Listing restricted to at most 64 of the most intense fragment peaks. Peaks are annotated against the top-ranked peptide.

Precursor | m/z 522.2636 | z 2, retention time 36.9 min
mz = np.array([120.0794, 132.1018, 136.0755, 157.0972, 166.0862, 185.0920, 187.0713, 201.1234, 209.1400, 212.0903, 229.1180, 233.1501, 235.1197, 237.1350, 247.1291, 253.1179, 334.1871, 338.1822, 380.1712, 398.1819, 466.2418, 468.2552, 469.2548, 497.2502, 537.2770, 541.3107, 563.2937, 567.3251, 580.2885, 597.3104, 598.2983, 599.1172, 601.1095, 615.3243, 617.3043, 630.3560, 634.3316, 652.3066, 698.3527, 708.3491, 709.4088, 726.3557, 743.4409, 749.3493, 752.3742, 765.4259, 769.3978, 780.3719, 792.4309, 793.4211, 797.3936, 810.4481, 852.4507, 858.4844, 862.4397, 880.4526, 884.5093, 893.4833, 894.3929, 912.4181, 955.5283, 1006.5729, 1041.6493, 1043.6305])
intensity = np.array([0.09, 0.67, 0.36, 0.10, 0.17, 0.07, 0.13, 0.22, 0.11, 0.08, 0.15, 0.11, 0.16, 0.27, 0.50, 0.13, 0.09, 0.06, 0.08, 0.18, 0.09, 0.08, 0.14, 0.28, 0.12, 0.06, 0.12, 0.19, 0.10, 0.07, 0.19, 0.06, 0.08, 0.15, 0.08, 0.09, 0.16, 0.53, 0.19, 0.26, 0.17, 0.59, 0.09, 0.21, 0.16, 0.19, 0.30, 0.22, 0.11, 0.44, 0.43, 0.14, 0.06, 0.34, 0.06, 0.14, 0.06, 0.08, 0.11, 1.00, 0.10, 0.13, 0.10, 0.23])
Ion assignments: 132.10 -> y1, 247.13 -> y2, 880.45 -> y8, 398.18 -> b3, 497.25 -> b4, 598.30 -> b5, 726.36 -> b6, 797.39 -> b7, 912.42 -> b8, 229.12 -> y2-18, 862.44 -> y8-18, 380.17 -> b3-18, 580.29 -> b5-18, 708.35 -> b6-18, 780.37 -> b7-17, 469.25 -> a4, 769.40 -> a7, 187.07 -> internal AD, 201.12 -> internal VT, 209.14 -> internal HV-28, 235.12 -> internal PH, 237.14 -> internal HV, 334.19 -> internal PHV, 338.18 -> internal HVT, 466.24 -> internal HVTQ, 563.29 -> internal PHVTQ, 634.33 -> internal PHVTQA, 136.08 -> imm. Y
Suggested sequence: YPHVTQADL
Est. probability: 99%
Mods: none; Theoretical neutral mass: 1042.5084 Da; Mass error: +4.1 ppm; Share of listed intensity explained: 58%; Backbone bonds with an ion: 7 of 8; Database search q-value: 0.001; Protein match: Mitochondrial Rho GTPase 1 (RHOT1, Q8IXI2); Position in protein: 579-587; Species: Homo sapiens

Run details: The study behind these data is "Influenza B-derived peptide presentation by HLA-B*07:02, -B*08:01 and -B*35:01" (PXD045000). Source organism: Homo sapiens. Experimental condition: strain: C1R.B*07:02; material: B-lymphoblastoid cells; genotype: transfected with HLA-B*07:02; treatment: uninfected; extract: HLA class I peptides immunopurified with W6/32 antibody; fraction: pool 4. Measurement was carried out with no protease digestion. Measured on Q Exactive.